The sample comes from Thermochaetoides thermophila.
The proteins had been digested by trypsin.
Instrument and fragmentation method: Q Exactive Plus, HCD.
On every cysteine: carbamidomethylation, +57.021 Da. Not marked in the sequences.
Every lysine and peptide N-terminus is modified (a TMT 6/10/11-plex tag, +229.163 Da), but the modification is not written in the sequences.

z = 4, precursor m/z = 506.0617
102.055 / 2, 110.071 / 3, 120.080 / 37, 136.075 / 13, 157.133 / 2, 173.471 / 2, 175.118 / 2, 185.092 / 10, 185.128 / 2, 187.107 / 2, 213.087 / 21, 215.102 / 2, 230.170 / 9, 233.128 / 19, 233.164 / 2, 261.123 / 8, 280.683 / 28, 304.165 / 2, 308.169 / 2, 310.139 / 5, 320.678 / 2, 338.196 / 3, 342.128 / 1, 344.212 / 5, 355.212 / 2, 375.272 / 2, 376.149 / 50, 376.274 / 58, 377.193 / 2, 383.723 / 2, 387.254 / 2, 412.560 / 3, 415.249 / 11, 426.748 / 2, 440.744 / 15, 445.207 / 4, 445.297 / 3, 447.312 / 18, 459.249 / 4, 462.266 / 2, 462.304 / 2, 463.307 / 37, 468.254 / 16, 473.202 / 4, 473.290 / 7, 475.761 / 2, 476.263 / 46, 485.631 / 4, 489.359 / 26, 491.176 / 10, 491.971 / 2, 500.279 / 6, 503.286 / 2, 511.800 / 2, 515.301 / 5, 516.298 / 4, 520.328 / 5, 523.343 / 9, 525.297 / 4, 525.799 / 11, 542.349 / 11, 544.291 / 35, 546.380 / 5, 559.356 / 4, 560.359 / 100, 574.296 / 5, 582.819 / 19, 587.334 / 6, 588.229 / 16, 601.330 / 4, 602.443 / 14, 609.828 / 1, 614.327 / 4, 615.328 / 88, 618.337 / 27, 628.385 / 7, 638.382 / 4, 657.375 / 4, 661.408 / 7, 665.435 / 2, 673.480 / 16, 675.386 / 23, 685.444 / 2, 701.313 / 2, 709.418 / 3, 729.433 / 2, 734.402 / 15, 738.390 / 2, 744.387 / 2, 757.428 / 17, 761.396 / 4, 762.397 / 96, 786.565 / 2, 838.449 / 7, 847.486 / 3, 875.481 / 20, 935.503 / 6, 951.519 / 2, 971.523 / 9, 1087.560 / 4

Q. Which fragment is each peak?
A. 376.27: y_1+ +K | 489.36: y_2+ +I | 602.44: y_3+ +L | 673.48: y_4+ +A | 786.57: y_5+ +L | 525.30: b_3+ +SHA | 638.38: b_4+ +I | 709.42: b_5+ +A | 355.21: b_5++ | 383.72: b_6++ +G | 440.74: b_7++ +N | 951.52: b_8+ +A | 476.26: b_8++ | 525.80: b_9++ +V | 582.82: b_10++ +N | 618.34: b_11++ +A | 609.83: b_11-NH3++ | 110.07: imm(H) | 230.17: intact tag

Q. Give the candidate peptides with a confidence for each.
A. SHAIAGNAVNALALIK 99%
Probably mixed in: NAEAFIPDPYDPSK (4+), giving 415.25: b_2+ | 463.31: y_2+ | 544.29: b_3+ | 560.36: y_3+ | 615.33: b_4+ | 675.39: y_4+ | 762.40: b_5+ | 838.45: y_5+ | 875.48: b_6+ | 935.50: y_6+ | 1087.56: b_8+